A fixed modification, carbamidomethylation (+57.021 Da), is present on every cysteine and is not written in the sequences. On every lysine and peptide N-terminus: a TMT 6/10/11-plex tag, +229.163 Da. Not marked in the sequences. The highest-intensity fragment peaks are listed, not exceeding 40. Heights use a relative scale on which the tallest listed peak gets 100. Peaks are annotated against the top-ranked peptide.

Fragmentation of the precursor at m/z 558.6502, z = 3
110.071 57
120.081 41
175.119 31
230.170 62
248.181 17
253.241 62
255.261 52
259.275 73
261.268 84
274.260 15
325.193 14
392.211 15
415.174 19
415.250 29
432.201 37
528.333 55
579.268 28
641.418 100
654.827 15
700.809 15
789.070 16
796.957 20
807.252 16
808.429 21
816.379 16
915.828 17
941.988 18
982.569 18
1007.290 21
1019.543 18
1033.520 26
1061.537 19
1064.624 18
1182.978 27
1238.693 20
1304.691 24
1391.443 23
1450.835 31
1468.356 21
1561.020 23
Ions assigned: 120.081 [immonium F]; 175.119 [y(1)]; 230.170 [whole tag]; 415.174 [y(3)-17]; 415.250 [b(2)]; 432.201 [y(3)]; 528.333 [b(3)]; 579.268 [y(4)]; 641.418 [b(4)]; 1033.520 [y(8)]
Candidate peptides:
#1 ANLLINNIFPCR [99%]
Theoretical neutral mass: 1672.9286 Da; Precursor mass error: +0.1 ppm; Cleavages seen: 6 of 11; From protein: Heparan sulfate proteoglycan 2 (Perlecan) (MGAL_10B082162, A0A8B6H9R0); Protein positions: 214-225; Observed mass: 1672.929 Da; Residues the ladder does not order: A1-N2, I5-I8, P10-C11

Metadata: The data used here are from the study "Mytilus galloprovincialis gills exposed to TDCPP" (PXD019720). Origin (species): Mytilus galloprovincialis. The digesting enzyme was trypsin. Analysis was carried out on LTQ Orbitrap Elite.